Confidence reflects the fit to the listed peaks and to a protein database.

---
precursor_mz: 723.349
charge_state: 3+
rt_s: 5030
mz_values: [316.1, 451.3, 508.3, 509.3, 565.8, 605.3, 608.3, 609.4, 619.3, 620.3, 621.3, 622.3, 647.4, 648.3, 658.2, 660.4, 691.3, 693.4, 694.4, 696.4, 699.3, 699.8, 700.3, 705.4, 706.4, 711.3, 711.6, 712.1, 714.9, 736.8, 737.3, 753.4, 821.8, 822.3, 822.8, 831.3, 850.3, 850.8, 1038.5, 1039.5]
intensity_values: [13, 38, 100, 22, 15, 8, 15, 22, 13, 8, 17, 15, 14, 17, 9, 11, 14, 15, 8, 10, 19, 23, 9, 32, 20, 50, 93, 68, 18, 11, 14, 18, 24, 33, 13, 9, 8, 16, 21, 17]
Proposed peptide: M[Oxidation]EEGEVYAIETFGSTGK[TMTpro] (prob. 0.99)
PTMs: oxidation on M1 and a TMTpro tag on K17
Intensity explained: 38%
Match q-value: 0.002
From protein: Methionine aminopeptidase 2 (METAP2, P50579)
Protein positions: 355-371
Species: Homo sapiens
Observed mass: 2167.025 Da
Stretches of unproven order: M1-V6, A8-I9, E10-F12
Fragment assignments: {"451.3": "y1", "508.3": "y2", "609.4": "y3", "696.4": "y4", "753.4": "y5", "565.8": "y8²⁺", "658.2": "y10²⁺", "691.3": "b6", "1038.5": "b9", "737.3": "b13²⁺", "699.3": "b12-H2O²⁺", "821.8": "b15-H2O²⁺", "509.3": "y2 13C", "1039.5": "b9 13C"}

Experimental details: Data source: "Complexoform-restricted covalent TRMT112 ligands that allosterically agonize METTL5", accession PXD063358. Sampled organism(s): Homo sapiens. Experimental condition: strain: Ramos; material: cells; extract: streptavidin enrichment of probe-labelled proteins (protein-directed ABPP); method: TMT multiplex, MS3, Orbitrap; multiplexed conditions: DMSO or competitors FWG-1A, FWG-1B, FWG-2A, FWG-2B (50 µM, 3 h) followed by alkyne probes FWG-3A, FWG-3B, FWG-4A, FWG-4B (10 µM, 1 h); fraction: 04. Protease for the digest: trypsin. Dissociation method: CID. Expect fragment mass errors of up to 0.5 m/z.